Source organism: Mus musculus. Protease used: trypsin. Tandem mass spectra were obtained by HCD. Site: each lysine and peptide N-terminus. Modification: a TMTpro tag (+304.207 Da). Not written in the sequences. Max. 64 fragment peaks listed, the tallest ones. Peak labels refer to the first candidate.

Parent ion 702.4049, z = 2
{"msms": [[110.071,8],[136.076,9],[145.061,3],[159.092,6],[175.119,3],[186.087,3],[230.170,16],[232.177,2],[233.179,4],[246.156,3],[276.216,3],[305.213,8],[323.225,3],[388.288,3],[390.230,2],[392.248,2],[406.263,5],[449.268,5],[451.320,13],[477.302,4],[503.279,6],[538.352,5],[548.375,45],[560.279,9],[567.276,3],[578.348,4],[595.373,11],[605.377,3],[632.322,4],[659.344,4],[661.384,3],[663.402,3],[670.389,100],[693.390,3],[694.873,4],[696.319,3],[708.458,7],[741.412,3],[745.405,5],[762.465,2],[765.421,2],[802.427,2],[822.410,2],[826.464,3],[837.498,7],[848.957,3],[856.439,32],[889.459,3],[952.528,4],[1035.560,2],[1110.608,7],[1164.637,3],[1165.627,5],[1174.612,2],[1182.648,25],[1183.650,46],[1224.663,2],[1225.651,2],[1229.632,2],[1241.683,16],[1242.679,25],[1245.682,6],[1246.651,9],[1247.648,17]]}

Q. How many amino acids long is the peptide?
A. Its length is 7 residues.

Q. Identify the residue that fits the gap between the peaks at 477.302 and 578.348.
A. The two peaks differ by 101.046; this matches threonine (T), residue mass 101.048.

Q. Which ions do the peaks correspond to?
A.
ion	m/z
y1	451.320
y2	548.375
y3	663.402
y4	826.464
b1	406.263
b2	477.302
b3	578.348
b4	741.412
b5	856.439
imm Y	136.076
intact tag	305.213

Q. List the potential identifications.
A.
1. TATYDPK 99%

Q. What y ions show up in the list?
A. y1, y2, y3 and y4.

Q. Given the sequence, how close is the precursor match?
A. Calculated m/z 702.4049 implies an error of -0.1 ppm.